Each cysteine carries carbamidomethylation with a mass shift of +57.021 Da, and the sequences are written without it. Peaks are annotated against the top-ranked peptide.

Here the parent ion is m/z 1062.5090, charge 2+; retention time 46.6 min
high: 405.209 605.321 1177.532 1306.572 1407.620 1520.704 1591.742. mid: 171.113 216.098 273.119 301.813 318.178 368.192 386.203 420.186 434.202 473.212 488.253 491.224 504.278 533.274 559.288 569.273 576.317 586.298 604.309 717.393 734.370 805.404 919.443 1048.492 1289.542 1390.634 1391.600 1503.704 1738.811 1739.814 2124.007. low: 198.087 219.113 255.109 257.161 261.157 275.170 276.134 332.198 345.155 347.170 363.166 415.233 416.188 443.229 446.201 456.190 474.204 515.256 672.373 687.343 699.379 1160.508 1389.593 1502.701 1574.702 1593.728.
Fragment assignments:
261.16 → y2 +NK
318.18 → y3 +G
405.21 → y4 +S
504.28 → y5 +V
605.32 → y6 +T
734.37 → y7 +Q[Deamidated]
805.40 → y8 +A
919.44 → y9 +N
1048.49 → y10 +E
1177.53 → y11 +E
1306.57 → y12 +E
1407.62 → y13 +T
1520.70 → y14 +I
1591.74 → y15 +A
1738.81 → y16 +F
171.11 → b2 +IG
386.20 → b4 +SQ
533.27 → b5 +F
604.31 → b6 +A
717.39 → b7 +I
1390.63 → b13
1160.51 → y11-NH3
1289.54 → y12-NH3
1502.70 → y14-H2O
1574.70 → y15-NH3
368.19 → b4-H2O
515.26 → b5-H2O
586.30 → b6-H2O
699.38 → b7-H2O
576.32 → a6
2124.01 → parent
198.09 → int. SQ-H2O
216.10 → int. SQ
219.11 → int. FA
255.11 → int. GSQ-H2O
273.12 → int. GSQ
276.13 → int. QF
332.20 → int. FAI
345.16 → int. SQF-H2O
347.17 → int. QFA
363.17 → int. SQF
420.19 → int. GSQF
434.20 → int. SQFA
Match: IGSQFAITEEENAQ[Deamidated]TVSGNK (very high, 99%)
PTMs: deamidation on Q14; Calculated monoisotopic mass: 2123.0019 Da; Matched intensity: 81%; Residues whose order the peaks leave open: I1-G2, S3-Q4, N19-K20

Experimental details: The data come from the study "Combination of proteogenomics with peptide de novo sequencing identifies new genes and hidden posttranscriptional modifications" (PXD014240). The sample derives from Sordaria macrospora. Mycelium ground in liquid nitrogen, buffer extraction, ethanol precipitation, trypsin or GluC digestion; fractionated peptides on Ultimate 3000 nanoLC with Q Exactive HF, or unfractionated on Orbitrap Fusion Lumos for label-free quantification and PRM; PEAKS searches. Sample conditions: strain: R19027 (wild type); genotype: wild type; genome: PRJNA391581; material: mycelium; time: 7 days; medium: BMM liquid medium; method: trypsin digestion, pH 8. The digest was prepared with trypsin.